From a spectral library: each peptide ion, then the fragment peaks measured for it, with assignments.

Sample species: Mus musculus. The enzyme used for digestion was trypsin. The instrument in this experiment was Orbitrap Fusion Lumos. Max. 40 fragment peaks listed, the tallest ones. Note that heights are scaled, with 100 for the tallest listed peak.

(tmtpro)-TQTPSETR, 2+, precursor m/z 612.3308
1068.544|100
1067.541|59
276.168|52 "y2"
1062.529|44
323.227|36
394.264|29
1051.518|25
175.120|24 "y1"
635.373|21 "b3"
589.298|19 "y5"
1050.527|17
1024.516|17
572.270|15 "y5-NH3"
534.322|15 "b2"
1023.512|11
230.170|11
259.142|9 "y2-NH3"
994.497|9
158.094|9 "y1-NH3"
406.266|8 "b1"
1049.525|7
707.451|6
1045.506|6
818.411|6 "y7"
1018.499|6
415.187|6 "int(TPSE)"
690.345|6 "y6"
314.137|5 "int(PSE)"
590.320|5
1097.544|5
617.362|5 "b3-H2O"
116.071|5
607.379|5 "a3"
1007.500|5
1096.542|4
920.493|4
305.217|4 "whole tag"
1006.497|4
397.175|4
529.266|4
Certainty: 90%